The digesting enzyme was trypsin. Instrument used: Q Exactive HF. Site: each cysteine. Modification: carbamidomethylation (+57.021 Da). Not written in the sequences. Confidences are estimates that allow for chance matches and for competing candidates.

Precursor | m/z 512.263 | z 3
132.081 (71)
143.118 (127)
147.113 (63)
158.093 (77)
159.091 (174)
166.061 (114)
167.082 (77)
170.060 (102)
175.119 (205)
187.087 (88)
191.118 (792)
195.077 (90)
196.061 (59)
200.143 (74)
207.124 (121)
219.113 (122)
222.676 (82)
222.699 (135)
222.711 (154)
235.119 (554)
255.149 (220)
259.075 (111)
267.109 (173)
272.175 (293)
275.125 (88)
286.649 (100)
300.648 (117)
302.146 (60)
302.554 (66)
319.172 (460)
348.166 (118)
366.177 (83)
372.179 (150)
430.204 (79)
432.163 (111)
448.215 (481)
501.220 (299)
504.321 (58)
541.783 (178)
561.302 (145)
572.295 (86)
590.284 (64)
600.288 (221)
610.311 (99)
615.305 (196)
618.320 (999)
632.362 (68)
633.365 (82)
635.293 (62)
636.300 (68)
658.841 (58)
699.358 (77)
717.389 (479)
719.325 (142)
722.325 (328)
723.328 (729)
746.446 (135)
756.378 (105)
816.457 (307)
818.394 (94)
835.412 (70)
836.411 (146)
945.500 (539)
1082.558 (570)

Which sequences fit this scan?
AFPHHEVVGIEGSR [99%]

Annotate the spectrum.
158.093,y1-NH3
175.119,y1
191.118,a2
207.124,PH-CO internal
219.113,b2
235.119,PH internal
267.109,HE internal
275.125,HH internal
302.146,y3-NH3
319.172,y3
348.166,HEV-H2O internal
366.177,HEV internal
372.179,PHH internal
430.204,y4-H2O
448.215,y4
501.220,PHHE internal
541.783,y10 2+
561.302,y5
590.284,b5
600.288,PHHEV internal
610.311,y11 2+
618.320,y6
658.841,y12 2+
699.358,PHHEVV internal
717.389,y7
719.325,b6
816.457,y8
818.394,b7
945.500,y9
1082.558,y10

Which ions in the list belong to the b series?
b2, b5, b6 and b7.

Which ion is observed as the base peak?
The identity of the m/z 618.320 peak is y6: the last 6 residues (GIEGSR), charge 1+.

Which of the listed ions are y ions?
y1, y3, y4, y5, y6, y7, y8, y9, y10, y11 and y12.